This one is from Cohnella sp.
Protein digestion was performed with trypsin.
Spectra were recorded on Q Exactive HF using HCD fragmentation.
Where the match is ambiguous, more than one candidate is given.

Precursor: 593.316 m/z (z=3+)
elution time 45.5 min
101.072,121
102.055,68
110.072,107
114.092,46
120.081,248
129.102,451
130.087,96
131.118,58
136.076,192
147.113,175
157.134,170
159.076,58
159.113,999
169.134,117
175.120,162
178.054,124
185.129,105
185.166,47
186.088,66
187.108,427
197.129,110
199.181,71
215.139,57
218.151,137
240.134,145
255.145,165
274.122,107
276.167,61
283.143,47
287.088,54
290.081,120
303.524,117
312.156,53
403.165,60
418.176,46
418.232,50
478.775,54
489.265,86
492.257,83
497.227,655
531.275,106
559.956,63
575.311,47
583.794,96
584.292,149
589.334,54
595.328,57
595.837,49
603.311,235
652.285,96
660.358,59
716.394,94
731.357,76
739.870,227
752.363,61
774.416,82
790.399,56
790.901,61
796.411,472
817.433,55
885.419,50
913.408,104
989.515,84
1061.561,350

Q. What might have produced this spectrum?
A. SVLC(cam)EKPFTINAAEAK
Posterior probability: 90%

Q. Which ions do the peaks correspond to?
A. y1 at 147.113; y2 at 218.151; y4 at 418.232; y5 at 489.265; y6 at 603.311; y7 at 716.394; y8 at 817.433; y10 at 1061.561; y11^2 at 595.328; y13^2 at 739.870; y14^2 at 796.411; y14^3 at 531.275; b2 at 187.108; y1-H2O at 129.102; y1-NH3 at 130.087; y13-NH3^2 at 731.357; a2 at 159.113; internal NA at 186.088; internal TI-H2O at 197.129; internal TI at 215.139; internal LC(cam) at 274.122; internal C(cam)E at 290.081; internal LC(cam)E at 403.165; internal C(cam)EK at 418.176; imm(E) at 102.055; imm(F) at 120.081